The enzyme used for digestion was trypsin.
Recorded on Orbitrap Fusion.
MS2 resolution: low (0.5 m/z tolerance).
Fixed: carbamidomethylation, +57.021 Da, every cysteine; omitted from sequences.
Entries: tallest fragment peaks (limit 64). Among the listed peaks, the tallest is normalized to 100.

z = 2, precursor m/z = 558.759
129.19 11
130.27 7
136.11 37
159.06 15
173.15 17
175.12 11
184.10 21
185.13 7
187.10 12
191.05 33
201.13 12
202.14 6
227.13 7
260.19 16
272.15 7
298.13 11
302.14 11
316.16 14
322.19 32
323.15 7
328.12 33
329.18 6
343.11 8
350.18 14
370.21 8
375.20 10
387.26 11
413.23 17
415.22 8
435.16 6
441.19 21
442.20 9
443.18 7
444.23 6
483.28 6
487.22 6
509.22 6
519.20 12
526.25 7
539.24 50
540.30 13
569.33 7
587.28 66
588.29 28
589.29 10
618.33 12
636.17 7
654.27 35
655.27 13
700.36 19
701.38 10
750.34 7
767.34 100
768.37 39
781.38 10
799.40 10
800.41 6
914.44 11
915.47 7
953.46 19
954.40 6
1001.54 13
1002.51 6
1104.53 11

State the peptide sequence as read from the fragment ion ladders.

With a charge of 2+, the precursor at m/z 558.759 amounts to 1115.503 Da as a neutral molecule.

y ions in order from the C-terminus, measured from water plus a proton (19.018):
y1 175.12: +156.10 = R
y 539.24: +364.12 = a stretch that the mass alone does not identify
y 654.27: +115.03 = D
y 767.34: +113.07 = L/I
y 953.46: +186.12 = W
Spacing between the final y ion and MH+: 163.05 = Y

Reading, N- to C-terminus: YWLD{364.12}R (unresolved stretches are given as masses). Read L as L or I.

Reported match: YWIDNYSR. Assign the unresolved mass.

NYS accounts for the 364.12 gap (calc. 364.138).
Total: 1115.504 Da calculated, 1115.503 Da from the precursor.

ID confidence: 99%
Fragment annotation:
ion	m/z
imm(W)	159.06
y1	175.12
a2	322.19
y5^2	328.12
b2	350.18
y6-18^2	375.20
a3	435.16
y4	539.24
y4 isotope	540.30
y5-18	636.17
y5	654.27
y5 isotope	655.27
y6-17	750.34
y6	767.34
y6 isotope	768.37
a7	914.44
y7	953.46
y7 isotope	954.40